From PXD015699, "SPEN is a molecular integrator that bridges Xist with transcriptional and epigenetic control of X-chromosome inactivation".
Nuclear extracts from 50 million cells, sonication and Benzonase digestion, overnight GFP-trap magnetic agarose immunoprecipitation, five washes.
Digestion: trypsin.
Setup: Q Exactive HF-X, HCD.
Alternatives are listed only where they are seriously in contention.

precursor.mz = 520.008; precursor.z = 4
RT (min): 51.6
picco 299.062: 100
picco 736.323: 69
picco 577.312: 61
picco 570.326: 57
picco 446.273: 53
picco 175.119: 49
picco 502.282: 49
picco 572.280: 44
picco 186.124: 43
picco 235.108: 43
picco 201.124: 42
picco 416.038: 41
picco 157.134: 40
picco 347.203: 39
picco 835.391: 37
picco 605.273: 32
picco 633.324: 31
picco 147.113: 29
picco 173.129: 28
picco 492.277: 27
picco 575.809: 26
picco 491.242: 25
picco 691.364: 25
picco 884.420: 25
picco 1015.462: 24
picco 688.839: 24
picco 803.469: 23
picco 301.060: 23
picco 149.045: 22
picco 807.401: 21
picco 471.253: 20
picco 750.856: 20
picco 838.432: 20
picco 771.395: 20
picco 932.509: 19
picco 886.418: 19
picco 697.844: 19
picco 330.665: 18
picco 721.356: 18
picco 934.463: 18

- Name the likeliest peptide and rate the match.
  DRFWMVVKEDGHMVTAR, 99%

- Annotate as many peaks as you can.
  736.323 b_5; 577.312 y_5; 446.273 y_4; 175.119 y_1; 572.280 y_10²⁺; 347.203 y_3; 835.391 b_6; 1015.462 y_9; 807.401 a_6; 750.856 b_12²⁺; 771.395 y_7; 886.418 y_8; 934.463 b_7

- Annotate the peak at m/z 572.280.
  The ion at m/z 572.280 is y_10²⁺, corresponding to the last 10 residues (KEDGHMVTAR), charge 2+.

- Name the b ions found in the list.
  b5, b6, b7 and b12.